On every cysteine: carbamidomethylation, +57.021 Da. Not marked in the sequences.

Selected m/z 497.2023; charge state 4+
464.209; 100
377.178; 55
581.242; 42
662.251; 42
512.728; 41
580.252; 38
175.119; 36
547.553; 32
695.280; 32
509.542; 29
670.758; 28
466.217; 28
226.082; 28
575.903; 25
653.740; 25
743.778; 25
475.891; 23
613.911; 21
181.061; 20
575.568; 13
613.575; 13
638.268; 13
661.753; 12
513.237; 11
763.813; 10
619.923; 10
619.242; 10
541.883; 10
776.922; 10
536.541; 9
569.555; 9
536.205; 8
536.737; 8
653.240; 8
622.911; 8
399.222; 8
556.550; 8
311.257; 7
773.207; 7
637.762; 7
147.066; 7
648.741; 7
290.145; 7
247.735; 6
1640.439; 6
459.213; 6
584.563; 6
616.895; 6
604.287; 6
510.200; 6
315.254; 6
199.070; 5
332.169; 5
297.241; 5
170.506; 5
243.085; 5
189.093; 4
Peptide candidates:
1) ENTNHDDSSRDSYSSDR at M+1: fairly confident
Modified residues: none | Calculated mass: 1983.7791 Da | Matched intensity: 49% | Backbone bonds with an ion: 11 of 16 | Protein: Chromodomain-helicase-DNA-binding protein 1 (CHD1, O14646) | Residues: 1532-1548 | Observed mass: 1984.780 Da (M+1 peak) | Residues whose order the peaks leave open: E1-N2, S9-Y13
Assignments:
464.209 → y4
377.178 → y3
581.242 → y15(3+)
580.252 → y10(2+)
175.119 → y1
547.553 → y14(3+)
695.280 → y12(2+)
509.542 → y13(3+)
670.758 → b12-18(2+)
226.082 → b2-18
638.268 → y11(2+) isotope
763.813 → y13(2+)
536.737 → y9(2+)
637.762 → y11(2+)
290.145 → y2
189.093 → y3(2+)

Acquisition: Taxon: Homo sapiens. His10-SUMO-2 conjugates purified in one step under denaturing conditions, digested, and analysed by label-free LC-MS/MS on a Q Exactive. Conditions of this sample: strain: U2OS; treatment: hydroxyurea; time: 24 h; extract: His10-SUMO-2 conjugate purification (denaturing). The protease used was trypsin. MS2 fragmentation method: HCD.